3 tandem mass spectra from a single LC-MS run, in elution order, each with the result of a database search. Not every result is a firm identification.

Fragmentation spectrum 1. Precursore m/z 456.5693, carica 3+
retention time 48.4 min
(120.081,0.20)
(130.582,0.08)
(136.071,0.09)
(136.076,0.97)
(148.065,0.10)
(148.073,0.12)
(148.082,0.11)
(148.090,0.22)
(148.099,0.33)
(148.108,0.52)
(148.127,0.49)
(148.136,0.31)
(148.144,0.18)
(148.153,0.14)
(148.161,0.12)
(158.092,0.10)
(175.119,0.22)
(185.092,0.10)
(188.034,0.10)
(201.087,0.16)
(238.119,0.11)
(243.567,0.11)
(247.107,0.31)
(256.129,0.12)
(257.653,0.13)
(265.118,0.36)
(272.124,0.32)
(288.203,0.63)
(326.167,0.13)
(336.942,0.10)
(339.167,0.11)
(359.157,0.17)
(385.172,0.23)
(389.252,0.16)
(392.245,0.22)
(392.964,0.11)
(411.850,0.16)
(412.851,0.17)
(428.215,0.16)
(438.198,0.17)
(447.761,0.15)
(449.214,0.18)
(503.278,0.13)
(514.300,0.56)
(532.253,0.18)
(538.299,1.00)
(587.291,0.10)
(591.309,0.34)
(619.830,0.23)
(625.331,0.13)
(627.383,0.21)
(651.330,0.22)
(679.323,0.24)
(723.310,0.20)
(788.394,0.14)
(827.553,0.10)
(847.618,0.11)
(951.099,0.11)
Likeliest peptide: no peptide assigned

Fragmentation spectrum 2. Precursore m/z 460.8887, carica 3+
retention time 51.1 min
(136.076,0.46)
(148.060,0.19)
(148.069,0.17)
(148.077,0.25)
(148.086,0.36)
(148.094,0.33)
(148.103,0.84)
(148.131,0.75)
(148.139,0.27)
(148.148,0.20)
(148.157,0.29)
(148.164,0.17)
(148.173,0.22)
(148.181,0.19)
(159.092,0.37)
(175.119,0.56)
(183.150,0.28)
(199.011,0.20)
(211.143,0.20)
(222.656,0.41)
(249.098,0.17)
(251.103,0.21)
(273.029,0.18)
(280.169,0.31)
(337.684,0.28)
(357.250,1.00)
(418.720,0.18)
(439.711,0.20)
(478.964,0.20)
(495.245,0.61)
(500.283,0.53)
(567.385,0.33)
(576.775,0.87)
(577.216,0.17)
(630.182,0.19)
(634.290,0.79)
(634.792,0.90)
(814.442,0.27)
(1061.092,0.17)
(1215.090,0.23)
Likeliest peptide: LDYWEDDLRR
How sure: 98%
Close rivals: n/a
Theoretical neutral mass: 1379.6470 Da; Intensity explained: 38%; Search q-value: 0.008
Peak labels: 175.119 is y1, 222.656 is y3^2, 280.169 is y4^2, 337.684 is y5^2, 495.245 is y7^2, 576.775 is y8^2, 634.290 is y9^2, 136.076 is Y immonium, 159.092 is W immonium, 634.792 is y9^2 13C

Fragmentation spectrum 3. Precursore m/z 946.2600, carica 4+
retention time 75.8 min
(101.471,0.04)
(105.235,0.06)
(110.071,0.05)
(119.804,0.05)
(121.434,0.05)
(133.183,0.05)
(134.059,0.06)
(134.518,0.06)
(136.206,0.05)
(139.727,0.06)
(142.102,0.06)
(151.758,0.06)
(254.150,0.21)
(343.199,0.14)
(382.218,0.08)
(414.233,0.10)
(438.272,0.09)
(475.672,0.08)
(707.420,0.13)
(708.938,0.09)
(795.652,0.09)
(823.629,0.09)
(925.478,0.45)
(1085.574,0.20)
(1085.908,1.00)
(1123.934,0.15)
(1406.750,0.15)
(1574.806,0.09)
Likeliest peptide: no confident match

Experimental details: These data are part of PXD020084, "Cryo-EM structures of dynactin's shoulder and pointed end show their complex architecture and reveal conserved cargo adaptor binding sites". Origin (species): Homo sapiens. Structural study of the dynactin complex combining cryo-EM with crosslinking mass spectrometry to build models of the shoulder and pointed end. Purified dynactin was crosslinked with BS3, digested, and crosslinked peptides were enriched by strong cation exchange and size exclusion chromatography fractionation before LC-MS/MS; crosslinks support subunit assignment. Purified dynactin crosslinked with BS3, acetone precipitated, reduced, alkylated, Lys-C/trypsin digested; crosslinks enriched by SCX or peptide SEC fractionation; nanoLC on 50 cm EASY-Spray column, Orbitrap Fusion Lumos data-dependent acquisition. The sample: run type: fraction series; material: purified dynactin complex from brain; treatment: BS3 crosslinking; dose: 1.5 mM BS3; time: 2 hours crosslinking at 4 °C; extract: strong cation exchange crosslink enrichment; fraction: SCX fractions 18-19. Cleaved with trypsin. The instrument was Orbitrap Fusion Lumos.